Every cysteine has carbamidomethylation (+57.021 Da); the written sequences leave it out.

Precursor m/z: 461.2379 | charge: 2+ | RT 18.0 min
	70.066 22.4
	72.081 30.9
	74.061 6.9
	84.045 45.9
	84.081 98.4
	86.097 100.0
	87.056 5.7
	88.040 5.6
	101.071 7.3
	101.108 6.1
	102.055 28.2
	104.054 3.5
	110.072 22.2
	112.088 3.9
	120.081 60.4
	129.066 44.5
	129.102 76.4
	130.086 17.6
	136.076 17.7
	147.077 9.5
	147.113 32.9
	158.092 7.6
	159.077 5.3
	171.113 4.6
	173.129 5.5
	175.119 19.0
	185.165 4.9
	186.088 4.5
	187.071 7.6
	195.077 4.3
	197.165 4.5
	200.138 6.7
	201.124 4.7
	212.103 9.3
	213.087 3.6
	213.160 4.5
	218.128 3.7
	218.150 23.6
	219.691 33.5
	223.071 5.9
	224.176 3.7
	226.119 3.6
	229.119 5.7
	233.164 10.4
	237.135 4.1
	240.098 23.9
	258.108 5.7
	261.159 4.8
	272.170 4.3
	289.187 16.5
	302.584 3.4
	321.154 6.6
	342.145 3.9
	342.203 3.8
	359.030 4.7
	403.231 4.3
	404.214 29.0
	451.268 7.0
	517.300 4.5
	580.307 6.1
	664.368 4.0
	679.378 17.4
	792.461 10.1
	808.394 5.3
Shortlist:
#1 QEFLEQK - 40%
#2 QEFIEQK - 40%
#3 anything else - 20%
Observed mass: 920.461 Da
Assigned peaks under the best match:
	70.066 22.4 ?
	72.081 30.9 ?
	74.061 6.9 ?
	84.045 45.9 immonium E-H2O
	84.081 98.4 immonium K-NH3
	86.097 100.0 immonium L/I
	87.056 5.7 ?
	88.040 5.6 ?
	101.071 7.3 a1
	101.108 6.1 immonium K
	102.055 28.2 immonium E
	104.054 3.5 ?
	110.072 22.2 ?
	112.088 3.9 ?
	120.081 60.4 immonium F
	129.066 44.5 ?
	129.102 76.4 y1-H2O
	130.086 17.6 y1-NH3
	136.076 17.7 ?
	147.077 9.5 ?
	147.113 32.9 y1
	158.092 7.6 ?
	159.077 5.3 ?
	171.113 4.6 ?
	173.129 5.5 ?
	175.119 19.0 ?
	185.165 4.9 ?
	186.088 4.5 ?
	187.071 7.6 ?
	195.077 4.3 ?
	197.165 4.5 ?
	200.138 6.7 ?
	201.124 4.7 ?
	212.103 9.3 ?
	213.087 3.6 ?
	213.160 4.5 ?
	218.128 3.7 ?
	218.150 23.6 ?
	219.691 33.5 ?
	223.071 5.9 ?
	224.176 3.7 ?
	226.119 3.6 ?
	229.119 5.7 ?
	233.164 10.4 ?
	237.135 4.1 ?
	240.098 23.9 b2-H2O
	258.108 5.7 b2
	261.159 4.8 ?
	272.170 4.3 ?
	289.187 16.5 ?
	302.584 3.4 ?
	321.154 6.6 ?
	342.145 3.9 ?
	342.203 3.8 ?
	359.030 4.7 ?
	403.231 4.3 ?
	404.214 29.0 y3
	451.268 7.0 ?
	517.300 4.5 y4
	580.307 6.1 ?
	664.368 4.0 y5
	679.378 17.4 ?
	792.461 10.1 ?
	808.394 5.3 ?

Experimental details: The protein sample was treated with trypsin for digestion. Mass spectrometer: Q Exactive HF. Fragmentation method: HCD.